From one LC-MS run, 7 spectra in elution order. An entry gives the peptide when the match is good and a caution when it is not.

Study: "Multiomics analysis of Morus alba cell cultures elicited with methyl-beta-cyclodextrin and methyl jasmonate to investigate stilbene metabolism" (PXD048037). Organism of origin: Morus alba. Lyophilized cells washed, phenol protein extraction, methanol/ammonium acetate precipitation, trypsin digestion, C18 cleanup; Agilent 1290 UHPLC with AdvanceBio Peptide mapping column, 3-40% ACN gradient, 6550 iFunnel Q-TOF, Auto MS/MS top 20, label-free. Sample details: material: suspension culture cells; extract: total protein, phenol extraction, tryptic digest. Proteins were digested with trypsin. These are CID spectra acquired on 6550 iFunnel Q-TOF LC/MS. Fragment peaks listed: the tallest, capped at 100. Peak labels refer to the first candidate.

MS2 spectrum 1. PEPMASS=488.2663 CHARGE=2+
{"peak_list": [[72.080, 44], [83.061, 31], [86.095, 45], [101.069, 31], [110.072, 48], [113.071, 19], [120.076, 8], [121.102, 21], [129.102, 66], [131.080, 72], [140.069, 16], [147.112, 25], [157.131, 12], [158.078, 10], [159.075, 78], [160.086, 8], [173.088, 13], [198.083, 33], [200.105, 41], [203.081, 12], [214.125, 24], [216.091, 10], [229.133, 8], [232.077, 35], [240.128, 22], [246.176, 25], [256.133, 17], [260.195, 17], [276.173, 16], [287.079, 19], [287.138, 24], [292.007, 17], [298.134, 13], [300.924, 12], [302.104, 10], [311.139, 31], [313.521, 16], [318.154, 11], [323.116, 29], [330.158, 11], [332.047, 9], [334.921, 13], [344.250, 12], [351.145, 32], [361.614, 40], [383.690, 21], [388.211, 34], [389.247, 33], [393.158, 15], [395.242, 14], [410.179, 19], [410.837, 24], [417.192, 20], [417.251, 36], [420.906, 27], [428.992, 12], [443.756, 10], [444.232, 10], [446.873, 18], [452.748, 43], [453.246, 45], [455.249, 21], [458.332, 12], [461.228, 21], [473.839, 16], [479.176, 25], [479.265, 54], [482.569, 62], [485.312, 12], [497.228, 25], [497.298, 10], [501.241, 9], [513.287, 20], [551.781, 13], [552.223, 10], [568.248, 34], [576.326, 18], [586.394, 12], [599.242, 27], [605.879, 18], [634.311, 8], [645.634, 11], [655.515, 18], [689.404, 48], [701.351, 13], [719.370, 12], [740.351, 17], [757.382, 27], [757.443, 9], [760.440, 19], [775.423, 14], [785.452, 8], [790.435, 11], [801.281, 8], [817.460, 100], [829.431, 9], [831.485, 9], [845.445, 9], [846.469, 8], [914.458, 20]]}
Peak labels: 147.112 [y1 +K], 458.332 [y4 +LVV], 586.394 [y5 +Q], 689.404 [y6 +C], 760.440 [y7 +A], 817.460 [y8 +G], 452.748 [y9++ +S], 159.075 [b2 +AS], 287.138 [b4 +GA], 829.431 [b9], 129.102 [y1-H2O], 444.232 [y9-NH3++], 131.080 [a2], 479.265 [p-H2O++], 232.077 [GAC internal], 72.080 [imm V], 86.095 [imm L/I], 453.246 [y9++ isotope]
Best match: ASGACQLVVK
Posterior probability: 0.99
Protein match: argininosuccinate synthase (L484_002180, W9S1K2) | Observed mass: 974.518 Da

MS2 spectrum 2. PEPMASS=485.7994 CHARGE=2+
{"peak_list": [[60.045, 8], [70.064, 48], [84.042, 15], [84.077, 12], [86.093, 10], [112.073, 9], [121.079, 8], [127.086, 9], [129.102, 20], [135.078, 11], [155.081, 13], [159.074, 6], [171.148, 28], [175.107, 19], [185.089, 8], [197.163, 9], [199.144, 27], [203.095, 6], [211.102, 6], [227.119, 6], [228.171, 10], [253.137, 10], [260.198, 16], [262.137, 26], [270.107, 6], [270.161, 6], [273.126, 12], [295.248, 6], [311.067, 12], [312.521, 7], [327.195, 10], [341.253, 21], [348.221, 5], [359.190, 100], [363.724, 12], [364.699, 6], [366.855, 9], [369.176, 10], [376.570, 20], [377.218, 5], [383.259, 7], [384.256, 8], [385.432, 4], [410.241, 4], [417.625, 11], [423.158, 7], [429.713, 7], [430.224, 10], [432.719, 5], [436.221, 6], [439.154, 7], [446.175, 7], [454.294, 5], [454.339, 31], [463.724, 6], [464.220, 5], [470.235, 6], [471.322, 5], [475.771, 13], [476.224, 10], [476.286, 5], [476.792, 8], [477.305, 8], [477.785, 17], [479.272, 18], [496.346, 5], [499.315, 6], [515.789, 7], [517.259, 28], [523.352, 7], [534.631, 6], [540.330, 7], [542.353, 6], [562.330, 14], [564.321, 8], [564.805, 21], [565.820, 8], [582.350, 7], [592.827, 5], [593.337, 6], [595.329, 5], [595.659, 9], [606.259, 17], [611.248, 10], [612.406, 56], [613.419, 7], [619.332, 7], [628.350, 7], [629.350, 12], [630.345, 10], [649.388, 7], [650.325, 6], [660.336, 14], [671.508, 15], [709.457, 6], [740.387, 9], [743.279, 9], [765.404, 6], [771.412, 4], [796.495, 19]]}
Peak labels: nothing assigned
Best match: none found
Observed mass: 969.584 Da

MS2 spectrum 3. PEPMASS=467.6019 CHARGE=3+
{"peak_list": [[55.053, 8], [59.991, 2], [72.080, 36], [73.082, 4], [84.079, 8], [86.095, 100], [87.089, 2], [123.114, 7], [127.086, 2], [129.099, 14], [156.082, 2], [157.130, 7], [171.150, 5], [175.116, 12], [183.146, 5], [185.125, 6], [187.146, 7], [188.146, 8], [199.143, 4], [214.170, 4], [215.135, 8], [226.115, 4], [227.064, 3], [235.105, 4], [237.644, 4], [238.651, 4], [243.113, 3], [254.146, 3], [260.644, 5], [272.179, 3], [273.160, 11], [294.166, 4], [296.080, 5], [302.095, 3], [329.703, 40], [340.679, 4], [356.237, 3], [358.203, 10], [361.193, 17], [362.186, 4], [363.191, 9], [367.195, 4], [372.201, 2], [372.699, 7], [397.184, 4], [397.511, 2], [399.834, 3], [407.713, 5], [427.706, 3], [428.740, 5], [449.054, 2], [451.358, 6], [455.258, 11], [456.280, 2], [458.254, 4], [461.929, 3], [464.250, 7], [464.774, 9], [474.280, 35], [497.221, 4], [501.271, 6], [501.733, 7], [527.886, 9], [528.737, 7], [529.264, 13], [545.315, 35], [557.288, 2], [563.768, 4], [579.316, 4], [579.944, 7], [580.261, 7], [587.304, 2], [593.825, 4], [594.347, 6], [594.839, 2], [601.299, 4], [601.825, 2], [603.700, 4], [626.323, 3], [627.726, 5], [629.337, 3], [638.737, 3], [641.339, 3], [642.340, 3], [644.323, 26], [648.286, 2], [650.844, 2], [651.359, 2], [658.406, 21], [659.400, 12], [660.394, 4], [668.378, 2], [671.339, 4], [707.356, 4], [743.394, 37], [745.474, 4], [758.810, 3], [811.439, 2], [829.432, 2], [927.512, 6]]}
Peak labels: nothing assigned
Best match: no reliable match
Observed mass: 1399.784 Da

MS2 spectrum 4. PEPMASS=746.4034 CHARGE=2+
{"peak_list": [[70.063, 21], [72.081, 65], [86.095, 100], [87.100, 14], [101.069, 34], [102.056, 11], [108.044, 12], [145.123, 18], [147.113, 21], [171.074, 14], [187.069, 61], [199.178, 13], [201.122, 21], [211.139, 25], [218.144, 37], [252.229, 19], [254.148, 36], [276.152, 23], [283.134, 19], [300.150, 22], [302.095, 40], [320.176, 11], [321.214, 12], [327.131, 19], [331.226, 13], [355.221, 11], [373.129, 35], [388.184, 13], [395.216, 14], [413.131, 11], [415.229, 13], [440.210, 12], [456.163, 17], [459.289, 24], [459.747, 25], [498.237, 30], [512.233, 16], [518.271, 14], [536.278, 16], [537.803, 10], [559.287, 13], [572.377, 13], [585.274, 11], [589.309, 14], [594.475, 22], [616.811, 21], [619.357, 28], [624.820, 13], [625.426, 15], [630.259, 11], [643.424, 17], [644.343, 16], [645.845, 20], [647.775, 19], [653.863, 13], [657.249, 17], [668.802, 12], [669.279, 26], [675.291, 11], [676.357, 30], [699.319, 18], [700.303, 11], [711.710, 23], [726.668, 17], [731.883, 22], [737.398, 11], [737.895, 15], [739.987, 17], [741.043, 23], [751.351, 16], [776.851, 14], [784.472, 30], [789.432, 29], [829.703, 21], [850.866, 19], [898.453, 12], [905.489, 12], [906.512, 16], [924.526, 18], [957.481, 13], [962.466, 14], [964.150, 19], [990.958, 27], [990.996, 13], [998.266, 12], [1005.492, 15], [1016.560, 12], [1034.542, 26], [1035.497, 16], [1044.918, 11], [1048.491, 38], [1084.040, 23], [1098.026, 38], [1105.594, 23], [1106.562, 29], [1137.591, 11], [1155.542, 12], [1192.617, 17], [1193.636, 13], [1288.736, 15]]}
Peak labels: 147.113 [y1 +K], 459.289 [y4 +QLA], 572.377 [y5 +I], 643.424 [y6 +A], 1034.542 [y9 +EDF], 1105.594 [y10 +A], 1192.617 [y11 +S], 187.069 [b2 +GQ(+0.98)], 300.150 [b3 +L], 201.122 [y2-NH3], 1016.560 [y9-H2O], 644.343 [y12-H2O++], 283.134 [b3-NH3], 440.210 [b5-H2O], 86.095 [imm L/I], 102.056 [imm E], 87.100 [imm L/I isotope]
Best match: GQ(+0.98)LSAEDFAIQLAK
Posterior probability: 0.45
Also possible: anything else 0.55
Observed mass: 1490.792 Da

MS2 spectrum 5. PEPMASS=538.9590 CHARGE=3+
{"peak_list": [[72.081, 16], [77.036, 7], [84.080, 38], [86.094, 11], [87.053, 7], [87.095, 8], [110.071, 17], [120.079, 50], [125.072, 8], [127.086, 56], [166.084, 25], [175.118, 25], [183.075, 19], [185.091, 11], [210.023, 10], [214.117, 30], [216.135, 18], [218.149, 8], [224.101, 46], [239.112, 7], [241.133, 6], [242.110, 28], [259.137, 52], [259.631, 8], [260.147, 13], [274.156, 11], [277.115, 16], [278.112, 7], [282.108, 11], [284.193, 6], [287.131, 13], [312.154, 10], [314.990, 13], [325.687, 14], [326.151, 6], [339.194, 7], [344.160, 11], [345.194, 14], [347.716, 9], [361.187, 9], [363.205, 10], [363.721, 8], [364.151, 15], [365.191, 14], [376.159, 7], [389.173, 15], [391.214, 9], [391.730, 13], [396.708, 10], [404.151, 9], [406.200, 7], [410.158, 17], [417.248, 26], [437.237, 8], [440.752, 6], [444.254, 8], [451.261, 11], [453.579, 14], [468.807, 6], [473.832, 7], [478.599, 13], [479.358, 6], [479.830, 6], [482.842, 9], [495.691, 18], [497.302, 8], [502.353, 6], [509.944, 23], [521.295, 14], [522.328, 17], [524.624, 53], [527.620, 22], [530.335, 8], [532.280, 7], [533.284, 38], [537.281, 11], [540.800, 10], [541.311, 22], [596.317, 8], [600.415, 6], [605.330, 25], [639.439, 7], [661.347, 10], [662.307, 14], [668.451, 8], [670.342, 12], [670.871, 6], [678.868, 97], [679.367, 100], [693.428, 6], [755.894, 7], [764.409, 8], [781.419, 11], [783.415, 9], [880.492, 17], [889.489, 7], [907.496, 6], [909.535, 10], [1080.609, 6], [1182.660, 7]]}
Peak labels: 175.118 [y1 +R], 417.248 [y3 +IE], 530.335 [y4 +L], 781.419 [y6 +NH], 391.214 [y6++], 880.492 [y7 +V], 440.752 [y7++], 497.302 [y8++ +L], 1080.609 [y9 +S], 540.800 [y9++], 605.330 [y10++ +E], 678.868 [y11++ +F], 764.409 [y12++ +K(+43.01)], 509.944 [y12+++], 259.137 [b2 +SK(+43.01)], 406.200 [b3 +F], 287.131 [y2-NH3], 325.687 [y5-NH3++], 596.317 [y10-H2O++], 670.342 [y11-NH3++], 755.894 [y12-NH3++], 241.133 [b2-H2O], 242.110 [b2-NH3], 389.173 [b3-NH3], 533.284 [p-NH3+++], 365.191 [NHL internal], 72.081 [imm V], 86.094 [imm L/I], 110.071 [imm H], 120.079 [imm F], 679.367 [y11++ isotope]
Best match: SK(+43.01)FESLVNHLIER
Posterior probability: 0.90
Protein match: Heat shock 70 kDa protein, mitochondrial (L484_014800, W9SKK5) | Observed mass: 1613.855 Da

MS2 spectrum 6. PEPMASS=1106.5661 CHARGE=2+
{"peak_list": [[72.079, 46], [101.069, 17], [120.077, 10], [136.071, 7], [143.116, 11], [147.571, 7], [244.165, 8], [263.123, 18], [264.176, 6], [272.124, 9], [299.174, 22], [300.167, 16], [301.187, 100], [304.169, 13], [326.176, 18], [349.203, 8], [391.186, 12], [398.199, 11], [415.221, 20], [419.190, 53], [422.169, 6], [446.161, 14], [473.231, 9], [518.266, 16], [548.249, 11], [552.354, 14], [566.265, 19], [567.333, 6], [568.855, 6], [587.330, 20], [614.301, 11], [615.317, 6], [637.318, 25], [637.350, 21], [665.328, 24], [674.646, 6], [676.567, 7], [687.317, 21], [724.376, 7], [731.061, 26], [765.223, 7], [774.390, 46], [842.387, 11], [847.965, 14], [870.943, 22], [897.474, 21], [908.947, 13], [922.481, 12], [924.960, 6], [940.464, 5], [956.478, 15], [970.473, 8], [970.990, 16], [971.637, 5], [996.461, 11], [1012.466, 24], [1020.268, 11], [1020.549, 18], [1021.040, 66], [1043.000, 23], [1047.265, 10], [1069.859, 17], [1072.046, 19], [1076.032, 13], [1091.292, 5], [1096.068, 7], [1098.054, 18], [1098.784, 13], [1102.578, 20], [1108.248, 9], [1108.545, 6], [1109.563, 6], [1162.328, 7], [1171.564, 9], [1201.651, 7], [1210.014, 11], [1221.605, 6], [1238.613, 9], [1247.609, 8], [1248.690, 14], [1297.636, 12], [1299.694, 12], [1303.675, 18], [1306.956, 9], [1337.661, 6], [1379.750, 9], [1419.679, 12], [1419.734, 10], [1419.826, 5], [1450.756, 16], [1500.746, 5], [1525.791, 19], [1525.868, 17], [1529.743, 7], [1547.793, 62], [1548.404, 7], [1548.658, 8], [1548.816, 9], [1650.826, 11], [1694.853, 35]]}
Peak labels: 1450.756 [y14], 518.266 [b5], 615.317 [b6 +P], 1694.853 [b16], 1525.868 [b15-H2O], 1098.054 [p-NH3++], 72.079 [imm V]
Best match: AIEFGPFAPISVSKVEDAANK + a sodium ion in place of a proton (+21.982 Da) (site open)
Posterior probability: 0.30
Also possible: anything else 0.70
Observed mass: 2211.118 Da

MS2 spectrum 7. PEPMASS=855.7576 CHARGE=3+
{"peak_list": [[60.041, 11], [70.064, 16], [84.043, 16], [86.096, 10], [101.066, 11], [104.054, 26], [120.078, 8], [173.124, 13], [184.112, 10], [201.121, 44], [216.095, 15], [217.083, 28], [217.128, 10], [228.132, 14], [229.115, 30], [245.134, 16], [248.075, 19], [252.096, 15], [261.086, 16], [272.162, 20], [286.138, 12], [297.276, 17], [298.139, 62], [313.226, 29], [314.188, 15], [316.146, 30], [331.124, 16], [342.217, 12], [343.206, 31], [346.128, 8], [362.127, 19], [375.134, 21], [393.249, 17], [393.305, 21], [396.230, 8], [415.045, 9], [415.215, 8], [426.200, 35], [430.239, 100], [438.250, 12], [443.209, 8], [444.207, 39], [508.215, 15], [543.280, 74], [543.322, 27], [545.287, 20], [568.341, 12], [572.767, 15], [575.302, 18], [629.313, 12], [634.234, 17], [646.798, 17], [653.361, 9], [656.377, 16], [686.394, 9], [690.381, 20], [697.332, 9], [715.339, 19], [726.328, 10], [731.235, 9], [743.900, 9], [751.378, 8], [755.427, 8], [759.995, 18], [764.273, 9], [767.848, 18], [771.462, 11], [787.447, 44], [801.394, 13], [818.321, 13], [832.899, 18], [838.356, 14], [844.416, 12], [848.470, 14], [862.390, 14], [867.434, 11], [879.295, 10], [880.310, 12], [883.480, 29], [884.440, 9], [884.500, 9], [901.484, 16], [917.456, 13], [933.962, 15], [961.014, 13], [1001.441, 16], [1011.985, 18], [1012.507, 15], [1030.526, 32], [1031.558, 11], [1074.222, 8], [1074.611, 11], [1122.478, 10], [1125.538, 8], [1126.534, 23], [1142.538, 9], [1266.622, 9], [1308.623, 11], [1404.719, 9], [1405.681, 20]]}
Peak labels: 343.206 [y3 +APR], 430.239 [y4 +S], 543.322 [y5 +L], 272.162 [y5++], 690.381 [y6 +F], 787.447 [y7 +P], 901.484 [y8 +N], 1030.526 [y9 +E], 1308.623 [y11 +FM], 1011.985 [y17++], 1125.538 [y19++ +QV], 229.115 [b2 +(+27.99)-SL], 316.146 [b3 +S], 444.207 [b4 +Q], 543.280 [b5 +V], 883.480 [b8 +LNL], 884.440 [y8-NH3], 1012.507 [y9-H2O], 572.767 [y10-NH3++], 767.848 [y13-NH3++], 298.139 [b3-H2O], 426.200 [b4-H2O], 201.121 [a2], 216.095 [SQ internal], 228.132 [QV internal], 261.086 [ME internal], 70.064 [imm P], 84.043 [imm E-H2O], 86.096 [imm L/I], 104.054 [imm M], 120.078 [imm F]
Best match: (+27.99)-SLSQVLNLMDQFMENPFLSAPR
Posterior probability: 0.85
Also possible: anything else 0.15
Protein match: SHSP domain-containing protein (L484_001270, W9T1J8) | Observed mass: 2564.251 Da